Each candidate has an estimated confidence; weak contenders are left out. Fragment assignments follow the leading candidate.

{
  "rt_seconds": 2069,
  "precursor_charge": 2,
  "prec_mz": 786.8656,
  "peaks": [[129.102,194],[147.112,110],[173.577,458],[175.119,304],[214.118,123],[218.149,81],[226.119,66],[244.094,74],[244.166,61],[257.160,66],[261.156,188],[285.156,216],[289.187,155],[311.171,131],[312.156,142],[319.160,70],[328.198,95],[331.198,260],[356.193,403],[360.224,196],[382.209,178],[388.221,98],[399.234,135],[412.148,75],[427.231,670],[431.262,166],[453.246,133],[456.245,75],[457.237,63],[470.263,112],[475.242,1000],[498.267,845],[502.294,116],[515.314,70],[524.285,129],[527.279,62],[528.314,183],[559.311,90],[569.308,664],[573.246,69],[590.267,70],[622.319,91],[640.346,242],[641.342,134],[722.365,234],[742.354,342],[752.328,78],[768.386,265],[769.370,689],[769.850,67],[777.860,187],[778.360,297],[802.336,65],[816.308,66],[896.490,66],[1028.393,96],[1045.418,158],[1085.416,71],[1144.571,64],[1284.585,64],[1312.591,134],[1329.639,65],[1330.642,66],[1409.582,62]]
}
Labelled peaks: 147.11 y1 +K | 261.16 y2 +N | 528.31 y5 +GPL | 896.49 y8 +RPD | 1144.57 y10 +C(mmts)V | 1329.64 y12 +AN | 244.09 b2 +QD | 1045.42 b9 | 1312.59 b12 +GPL | 129.10 y1-H2O | 412.15 b4-NH3 | 816.31 b7-NH3 | 1028.39 b9-NH3 | 1085.42 b10-NH3 | 1409.58 b13-NH3 | 1284.59 a12 | 777.86 prec-H2O++ | 778.36 prec-NH3++ | 1330.64 y12 13C
Best hit: QDANC(mmts)VRPDGPLNK (0.90)
Formula: C63H105N21O22S2; Calculated monoisotopic mass: 1571.7184 Da; Intensity explained: 19%; Order taken from the database: Q1-D2, A3-N4, C5-V6, R7-D9, G10-L12

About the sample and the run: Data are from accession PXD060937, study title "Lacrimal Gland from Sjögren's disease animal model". Sample source (organism): Mus musculus. Recorded for this sample: material: lacrimal gland; strain: NOR/LtJ (NOD-derived); health: Sjögren's disease model (dry eye); time: 38 weeks of age; extract: urea lysate, S-Trap tryptic digest. Proteolysis was carried out with trypsin. Run on Orbitrap Fusion ETD, fragmented with HCD.